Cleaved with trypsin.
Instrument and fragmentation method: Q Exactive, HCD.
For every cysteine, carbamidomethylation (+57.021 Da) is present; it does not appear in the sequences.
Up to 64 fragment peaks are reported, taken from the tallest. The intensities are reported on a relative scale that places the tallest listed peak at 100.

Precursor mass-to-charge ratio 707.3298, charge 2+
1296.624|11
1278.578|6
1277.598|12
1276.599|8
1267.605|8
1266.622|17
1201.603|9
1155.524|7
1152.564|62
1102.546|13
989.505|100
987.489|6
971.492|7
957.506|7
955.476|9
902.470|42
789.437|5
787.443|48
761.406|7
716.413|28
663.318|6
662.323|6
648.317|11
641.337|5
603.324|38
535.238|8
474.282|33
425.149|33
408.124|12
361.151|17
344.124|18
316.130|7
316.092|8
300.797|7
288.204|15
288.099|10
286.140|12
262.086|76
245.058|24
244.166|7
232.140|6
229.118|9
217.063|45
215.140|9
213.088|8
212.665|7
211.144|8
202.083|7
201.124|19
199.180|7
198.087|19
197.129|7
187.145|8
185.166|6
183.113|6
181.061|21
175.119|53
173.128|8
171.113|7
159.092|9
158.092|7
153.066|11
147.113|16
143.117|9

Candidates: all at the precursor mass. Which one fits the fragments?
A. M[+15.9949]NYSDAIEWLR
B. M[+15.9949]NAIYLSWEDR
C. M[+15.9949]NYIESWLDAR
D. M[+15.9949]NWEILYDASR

M[+15.9949]NYSDAIEWLR, option A. Matched b and y ions per candidate: 12 for A, 4 for B, 6 for C and 4 for D.

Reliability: 0.99
Interpreted peaks:
y(1)-NH3 158.092
imm. W 159.092
y(1) 175.119
b(2)-CH4SO 198.087
b(2)-NH3 245.058
b(2) 262.086
y(2) 288.204
internal-EW 316.130
b(3)-CH4SO 361.151
b(3)-NH3 408.124
b(3) 425.149
y(3) 474.282
y(4) 603.324
y(5) 716.413
y(6) 787.443
y(7) 902.470
y(8)-H2O 971.492
y(8) 989.505
y(9) 1152.564
y(10) 1266.622